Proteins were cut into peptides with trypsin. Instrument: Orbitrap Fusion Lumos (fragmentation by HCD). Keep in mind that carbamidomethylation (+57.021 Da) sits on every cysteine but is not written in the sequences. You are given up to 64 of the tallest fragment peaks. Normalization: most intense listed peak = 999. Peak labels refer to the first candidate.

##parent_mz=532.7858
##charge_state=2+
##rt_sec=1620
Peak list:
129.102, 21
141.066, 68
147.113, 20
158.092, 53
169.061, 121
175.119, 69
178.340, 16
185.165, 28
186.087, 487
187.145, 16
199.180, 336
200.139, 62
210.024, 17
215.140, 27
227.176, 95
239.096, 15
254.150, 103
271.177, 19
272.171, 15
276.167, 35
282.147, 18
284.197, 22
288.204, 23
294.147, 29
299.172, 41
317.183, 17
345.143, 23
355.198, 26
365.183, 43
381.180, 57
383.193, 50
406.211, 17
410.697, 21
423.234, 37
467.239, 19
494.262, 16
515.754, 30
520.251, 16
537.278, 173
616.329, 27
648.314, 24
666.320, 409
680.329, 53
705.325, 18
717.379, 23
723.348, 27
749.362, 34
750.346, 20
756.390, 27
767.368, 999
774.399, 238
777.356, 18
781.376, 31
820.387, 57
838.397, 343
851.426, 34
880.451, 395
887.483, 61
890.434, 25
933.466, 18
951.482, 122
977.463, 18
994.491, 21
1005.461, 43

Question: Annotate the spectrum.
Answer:
ion	m/z
y1-H2O+	129.102
y1+	147.113
a2+	199.180
b2+	227.176
b3+	284.197
y2+	294.147
y3-CH4SO+	317.183
internal GTGE	345.143
y3+	381.180
y8-H2O++	410.697
y9-H2O++	467.239
y4+	494.262
y6-CH4SO+	616.329
y6+	680.329
y7-CH4SO+	717.379
y8-CH4SO+	774.399
y7+	781.376
y8-H2O+	820.387
y8+	838.397
y9-CH4SO+	887.483
y9-H2O+	933.466
y9+	951.482

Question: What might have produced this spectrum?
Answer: ILGTGELSM[Oxidation]K
Chance of being right: 0.99
Alternative assignments: nothing close
Further peaks fit a co-eluting peptide: ANITENFTR (2+, m/z 533.27): y1+ 175.119, b2+ 186.087, y2+ 276.167, b3+ 299.172, y3+ 423.234, y4+ 537.278, y5+ 666.320, y6+ 767.368, y7+ 880.451, y8+ 994.491